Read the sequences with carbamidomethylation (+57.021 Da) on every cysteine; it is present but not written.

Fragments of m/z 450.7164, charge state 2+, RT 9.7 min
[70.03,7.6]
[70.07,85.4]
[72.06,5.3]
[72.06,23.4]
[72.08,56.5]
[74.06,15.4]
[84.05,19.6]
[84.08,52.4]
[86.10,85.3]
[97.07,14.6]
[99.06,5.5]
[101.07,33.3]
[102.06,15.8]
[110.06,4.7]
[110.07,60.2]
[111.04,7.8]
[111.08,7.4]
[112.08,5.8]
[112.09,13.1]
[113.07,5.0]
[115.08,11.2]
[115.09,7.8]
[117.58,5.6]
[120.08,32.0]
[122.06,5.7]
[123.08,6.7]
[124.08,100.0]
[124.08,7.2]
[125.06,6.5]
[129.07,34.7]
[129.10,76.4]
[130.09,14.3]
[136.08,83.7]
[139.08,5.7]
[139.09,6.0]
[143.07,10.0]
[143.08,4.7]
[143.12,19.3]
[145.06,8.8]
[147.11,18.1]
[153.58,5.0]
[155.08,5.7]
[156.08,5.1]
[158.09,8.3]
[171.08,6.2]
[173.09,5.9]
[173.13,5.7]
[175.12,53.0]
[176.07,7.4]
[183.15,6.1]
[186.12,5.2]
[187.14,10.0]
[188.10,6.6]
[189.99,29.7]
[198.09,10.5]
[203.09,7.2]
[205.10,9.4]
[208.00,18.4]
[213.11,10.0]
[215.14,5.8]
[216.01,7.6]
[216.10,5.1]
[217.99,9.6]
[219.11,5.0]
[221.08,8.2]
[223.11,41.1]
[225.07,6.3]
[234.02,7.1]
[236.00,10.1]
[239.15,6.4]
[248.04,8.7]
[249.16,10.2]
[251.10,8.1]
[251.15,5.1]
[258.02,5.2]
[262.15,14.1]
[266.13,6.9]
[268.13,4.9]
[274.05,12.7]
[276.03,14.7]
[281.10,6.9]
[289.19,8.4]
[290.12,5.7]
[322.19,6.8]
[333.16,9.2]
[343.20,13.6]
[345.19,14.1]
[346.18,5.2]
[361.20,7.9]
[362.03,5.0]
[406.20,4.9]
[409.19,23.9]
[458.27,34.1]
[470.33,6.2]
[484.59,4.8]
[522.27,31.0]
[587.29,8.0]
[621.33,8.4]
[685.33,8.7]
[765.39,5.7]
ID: AGSYLM[Oxidation]SR, confident
Mods: oxidation on M6 | Elemental formula: C37H61N11O13S | Calculated mass: 899.4171 Da | Intensity explained: 29% | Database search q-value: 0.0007
Assigned peaks: 86.10 imm(L/I); 101.07 a2; 112.09 imm(R-NH3); 129.07 b2; 136.08 imm(Y); 158.09 y1-NH3; 175.12 y1; 188.10 a3; 198.09 b3-H2O; 216.10 b3; 262.15 y2; 345.19 y3-CH4SO; 406.20 y7-H2O^2+; 409.19 y3; 458.27 y4-CH4SO; 522.27 y4; 621.33 y5-CH4SO; 685.33 y5; 765.39 y7-CH4SO

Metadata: The origin of the sample is Nitrospira moscoviensis. Soluble proteins: bead/sonication lysis, TCA precipitation, urea, DTT/IAM, trypsin, high pH RP fractionation (8 fractions). Membranes: French press, ultracentrifugation, DDM solubilisation, LysC/trypsin/chymotrypsin digests, Oasis HLB. Nano-LC DDA on Q Exactive Plus, duplicate injections. Peptides were generated by digestion with trypsin.